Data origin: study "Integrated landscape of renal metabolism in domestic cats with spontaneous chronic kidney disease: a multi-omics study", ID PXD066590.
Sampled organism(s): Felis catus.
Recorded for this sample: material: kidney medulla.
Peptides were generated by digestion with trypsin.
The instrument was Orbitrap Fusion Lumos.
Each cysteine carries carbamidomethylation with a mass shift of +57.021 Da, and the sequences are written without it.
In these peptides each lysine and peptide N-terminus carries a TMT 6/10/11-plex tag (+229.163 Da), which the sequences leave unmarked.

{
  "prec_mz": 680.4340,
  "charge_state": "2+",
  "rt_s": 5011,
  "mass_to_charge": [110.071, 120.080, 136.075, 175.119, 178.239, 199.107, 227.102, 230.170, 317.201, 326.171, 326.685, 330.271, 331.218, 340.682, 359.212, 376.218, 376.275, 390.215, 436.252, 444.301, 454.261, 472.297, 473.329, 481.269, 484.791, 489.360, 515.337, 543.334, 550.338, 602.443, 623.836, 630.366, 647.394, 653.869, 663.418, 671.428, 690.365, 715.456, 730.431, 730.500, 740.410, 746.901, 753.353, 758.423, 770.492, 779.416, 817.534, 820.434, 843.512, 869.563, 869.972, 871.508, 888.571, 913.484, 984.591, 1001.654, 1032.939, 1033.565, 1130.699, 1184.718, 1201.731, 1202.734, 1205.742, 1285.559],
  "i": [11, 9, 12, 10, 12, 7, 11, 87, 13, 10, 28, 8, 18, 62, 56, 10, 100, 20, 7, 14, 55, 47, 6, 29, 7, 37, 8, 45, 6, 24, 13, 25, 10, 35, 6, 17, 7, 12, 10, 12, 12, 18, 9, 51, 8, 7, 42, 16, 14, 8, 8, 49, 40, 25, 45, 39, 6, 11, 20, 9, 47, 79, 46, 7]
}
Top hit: ELASQLIK (0.99)
Mass error: -0.3 ppm
Share of listed intensity explained: 52%
Species: Felis catus
Neutral mass: 1358.853 Da
Order taken from the database: none
Marked peaks:
tag ion 230.170
a_1 331.218
b_1 359.212
y_1 376.275
a_2 444.301
b_2 472.297
y_2 489.360
a_3 515.337
b_3 543.334
y_3 602.443
b_4 630.366
p-H2O++ 671.428
a_5 730.431
y_4 730.500
b_5-H2O 740.410
b_5 758.423
y_5 817.534
a_6 843.512
b_6 871.508
y_6 888.571
b_7 984.591
y_7 1001.654